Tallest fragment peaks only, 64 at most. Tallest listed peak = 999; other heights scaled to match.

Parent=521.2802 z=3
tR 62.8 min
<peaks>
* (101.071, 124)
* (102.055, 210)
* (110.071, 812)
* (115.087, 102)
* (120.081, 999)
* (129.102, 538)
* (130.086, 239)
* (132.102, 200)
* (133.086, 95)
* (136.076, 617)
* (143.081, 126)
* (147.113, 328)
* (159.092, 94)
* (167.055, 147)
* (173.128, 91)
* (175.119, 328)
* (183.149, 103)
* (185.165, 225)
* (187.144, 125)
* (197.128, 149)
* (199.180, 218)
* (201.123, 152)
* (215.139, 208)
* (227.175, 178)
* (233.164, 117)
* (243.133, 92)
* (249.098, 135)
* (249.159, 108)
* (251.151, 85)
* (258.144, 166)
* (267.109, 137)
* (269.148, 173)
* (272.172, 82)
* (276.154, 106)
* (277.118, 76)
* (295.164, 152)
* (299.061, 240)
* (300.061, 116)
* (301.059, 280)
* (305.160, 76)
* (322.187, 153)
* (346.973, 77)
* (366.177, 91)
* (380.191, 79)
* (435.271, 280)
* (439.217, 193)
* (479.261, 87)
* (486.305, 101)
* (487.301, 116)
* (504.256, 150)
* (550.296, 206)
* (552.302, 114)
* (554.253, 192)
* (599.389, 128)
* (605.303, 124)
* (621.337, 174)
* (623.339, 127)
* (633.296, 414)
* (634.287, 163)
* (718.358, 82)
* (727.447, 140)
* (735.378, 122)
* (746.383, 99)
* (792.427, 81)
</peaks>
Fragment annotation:
120.081 → imm(F)
110.071 → imm(H)
136.076 → imm(Y)
129.102 → y1-H2O
147.113 → y1
130.086 → y1-NH3
185.165 → a2
102.055 → imm(E)
439.217 → y3
258.144 → y2-H2O
623.339 → y5
552.302 → y4
276.154 → y2
366.177 → internal-VEH
479.261 → b4
792.427 → b7
380.191 → internal-EHL
Peptide candidates:
  LVEHLEAFALYEK, 0.99
PTMs: none; Error: -0.0 ppm; Matched intensity: 42%; Backbone bonds with an ion: 7 of 12; Protein's organism: Drosophila melanogaster; Observed mass: 1560.819 Da

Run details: The sample derives from Drosophila melanogaster. Proteins were cut into peptides with trypsin. Note that the data were acquired on Q Exactive with HCD fragmentation.